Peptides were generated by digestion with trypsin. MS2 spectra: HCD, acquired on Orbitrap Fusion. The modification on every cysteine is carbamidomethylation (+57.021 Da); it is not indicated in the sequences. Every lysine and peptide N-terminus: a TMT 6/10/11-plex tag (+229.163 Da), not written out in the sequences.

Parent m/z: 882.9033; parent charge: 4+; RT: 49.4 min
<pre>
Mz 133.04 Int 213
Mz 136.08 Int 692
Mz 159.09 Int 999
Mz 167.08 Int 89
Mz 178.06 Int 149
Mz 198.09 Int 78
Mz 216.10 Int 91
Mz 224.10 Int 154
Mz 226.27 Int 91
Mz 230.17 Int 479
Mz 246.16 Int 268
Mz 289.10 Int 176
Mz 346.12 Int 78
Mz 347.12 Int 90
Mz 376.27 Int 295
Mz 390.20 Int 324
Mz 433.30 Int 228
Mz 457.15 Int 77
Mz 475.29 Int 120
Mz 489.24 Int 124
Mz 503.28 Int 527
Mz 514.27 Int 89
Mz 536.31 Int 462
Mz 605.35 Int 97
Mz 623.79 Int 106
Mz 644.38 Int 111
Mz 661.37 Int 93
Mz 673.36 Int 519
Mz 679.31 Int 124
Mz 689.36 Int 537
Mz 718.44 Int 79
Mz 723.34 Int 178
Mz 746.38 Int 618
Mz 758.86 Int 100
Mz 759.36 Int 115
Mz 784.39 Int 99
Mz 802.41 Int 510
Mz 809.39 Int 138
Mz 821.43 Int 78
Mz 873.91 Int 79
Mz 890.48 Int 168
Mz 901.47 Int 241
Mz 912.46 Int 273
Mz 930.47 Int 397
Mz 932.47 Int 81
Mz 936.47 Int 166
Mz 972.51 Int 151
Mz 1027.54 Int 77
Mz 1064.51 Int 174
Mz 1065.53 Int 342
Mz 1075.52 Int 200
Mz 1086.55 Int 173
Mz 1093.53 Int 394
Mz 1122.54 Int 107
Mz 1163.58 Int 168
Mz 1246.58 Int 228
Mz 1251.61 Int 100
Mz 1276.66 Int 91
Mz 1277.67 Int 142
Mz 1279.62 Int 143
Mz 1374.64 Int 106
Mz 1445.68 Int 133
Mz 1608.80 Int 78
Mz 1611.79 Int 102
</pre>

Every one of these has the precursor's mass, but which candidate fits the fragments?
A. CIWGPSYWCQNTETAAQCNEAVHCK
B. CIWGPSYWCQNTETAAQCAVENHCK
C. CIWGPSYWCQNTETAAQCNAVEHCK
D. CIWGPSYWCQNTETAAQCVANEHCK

CIWGPSYWCQNTETAAQCNAVEHCK, candidate C. Looking at matched b and y ions, we get 20 for A, 19 for B, 22 for C and 20 for D.

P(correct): 99%
Annotation: 133.04 imm. C(cam), 136.08 imm. Y, 159.09 imm. W, 198.09 internal-NT-H2O, 216.10 internal-NT, 230.17 intact tag, 289.10 internal-CQ, 346.12 internal-CNA, 347.12 internal-WC, 376.27 y1, 390.20 b1, 475.29 a2, 503.28 b2, 536.31 y2, 623.79 y8^2, 661.37 a3, 673.36 y3, 679.31 y9-NH3^2, 689.36 b3, 723.34 y10^2, 746.38 b4, 758.86 y11^2, 759.36 y11^2 isotope, 784.39 y4-H2O, 802.41 y4, 809.39 y12^2, 873.91 y13^2, 901.47 y5, 912.46 b6-H2O, 930.47 b6, 972.51 y6, 1065.53 a7, 1075.52 b7-H2O, 1086.55 y7, 1093.53 b7, 1246.58 y8, 1251.61 a8, 1279.62 b8, 1374.64 y9, 1445.68 y10